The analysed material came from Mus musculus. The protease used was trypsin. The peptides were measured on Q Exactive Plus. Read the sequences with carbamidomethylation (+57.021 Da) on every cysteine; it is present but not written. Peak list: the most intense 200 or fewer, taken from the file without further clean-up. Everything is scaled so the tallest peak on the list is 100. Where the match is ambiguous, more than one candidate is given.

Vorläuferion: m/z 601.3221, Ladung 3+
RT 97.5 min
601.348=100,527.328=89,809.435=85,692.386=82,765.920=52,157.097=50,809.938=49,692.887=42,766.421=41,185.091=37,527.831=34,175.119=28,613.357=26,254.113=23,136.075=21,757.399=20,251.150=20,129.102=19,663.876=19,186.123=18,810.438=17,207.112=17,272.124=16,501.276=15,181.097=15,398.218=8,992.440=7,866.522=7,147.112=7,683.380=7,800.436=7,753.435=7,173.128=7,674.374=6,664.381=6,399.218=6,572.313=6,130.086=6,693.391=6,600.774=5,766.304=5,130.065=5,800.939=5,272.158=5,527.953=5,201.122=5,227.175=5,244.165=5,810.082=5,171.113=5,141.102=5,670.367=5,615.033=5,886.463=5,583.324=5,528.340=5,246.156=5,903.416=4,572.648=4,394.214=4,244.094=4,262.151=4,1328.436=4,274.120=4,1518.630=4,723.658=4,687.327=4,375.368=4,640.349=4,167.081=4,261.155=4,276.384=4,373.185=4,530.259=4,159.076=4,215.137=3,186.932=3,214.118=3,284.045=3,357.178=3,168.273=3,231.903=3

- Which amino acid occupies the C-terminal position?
  Arginine, R.

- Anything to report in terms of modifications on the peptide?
  No, there is none to report.

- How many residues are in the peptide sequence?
  Peptide length = 17 residues.

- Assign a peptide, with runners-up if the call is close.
  SPSFGTGDGLLLRPQTR, probability 0.99

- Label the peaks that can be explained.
  527.328 = y9 2+, 809.435 = y15 2+, 692.386 = y13 2+, 765.920 = y14 2+, 157.097 = a2, 809.938 = y15 2+ 13C, 692.887 = y13 2+ 13C, 766.421 = y14 2+ 13C, 185.091 = b2, 527.831 = y9 2+ 13C, 175.119 = y1, 613.357 = y11 2+, 254.113 = b3-H2O, 663.876 = y12 2+, 810.438 = y15 2+ 13C2, 272.124 = b3, 501.276 = y4, 866.522 = y7-NH3, 683.380 = y13-H2O 2+, 800.436 = y15-H2O 2+, 753.435 = y6-NH3, 664.381 = y12 2+ 13C, 572.313 = y16 3+, 693.391 = y13 2+ 13C2, 800.939 = y15-H2O 2+ 13C, 227.175 = int. LL, 171.113 = int. GL, 572.648 = y16 3+ 13C, 640.349 = y5-NH3, 167.081 = b2-H2O, 159.076 = int. GT